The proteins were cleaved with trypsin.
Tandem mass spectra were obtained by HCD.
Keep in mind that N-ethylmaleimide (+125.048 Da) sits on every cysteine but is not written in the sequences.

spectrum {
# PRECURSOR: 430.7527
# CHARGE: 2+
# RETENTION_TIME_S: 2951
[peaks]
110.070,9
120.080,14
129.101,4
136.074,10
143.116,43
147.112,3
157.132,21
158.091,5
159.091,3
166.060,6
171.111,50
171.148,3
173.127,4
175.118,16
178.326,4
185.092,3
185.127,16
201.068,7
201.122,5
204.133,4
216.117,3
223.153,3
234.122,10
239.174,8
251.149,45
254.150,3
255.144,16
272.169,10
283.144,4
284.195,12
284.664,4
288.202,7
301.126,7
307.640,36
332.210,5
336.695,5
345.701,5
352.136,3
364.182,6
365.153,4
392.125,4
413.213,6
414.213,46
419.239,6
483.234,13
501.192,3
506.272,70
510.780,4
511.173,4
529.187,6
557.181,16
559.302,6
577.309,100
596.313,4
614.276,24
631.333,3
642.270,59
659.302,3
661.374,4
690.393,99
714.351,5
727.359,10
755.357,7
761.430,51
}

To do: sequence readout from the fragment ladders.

From precursor m/z 430.7527 and charge 2+, the neutral mass comes to 859.491 Da.

y ions read from the C-terminal end; the starting point is water plus a proton (19.018):
y1 175.118: +156.100 = R
y2 272.169: +97.051 = P
y3 419.239: +147.070 = F
y4 506.272: +87.033 = S
y5 577.309: +71.037 = A
y6 690.393: +113.084 = L/I
y7 761.430: +71.037 = A
Final y -> MH+: 99.07 = V

b series, N-terminal residue first, counted from a proton (1.007):
b2 171.111: +170.104 = a gap that could be A + V, or G + L/I
b3 284.195: +113.084 = L/I

The matched sequence, VALASFPR, has a theoretical mass of 859.492 Da. Telling L from I takes more than these masses.

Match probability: 0.99
Ions assigned: 120.08 (immonium F), 143.12 (a2), 157.13 (int. AL-CO), 158.09 (y1-NH3), 171.11 (b2), 175.12 (y1), 185.13 (int. AL), 255.14 (y2-NH3), 272.17 (y2), 284.20 (b3), 336.70 (y6-H2O²⁺), 345.70 (y6²⁺), 419.24 (y3), 506.27 (y4), 559.30 (y5-H2O), 577.31 (y5), 690.39 (y6), 761.43 (y7)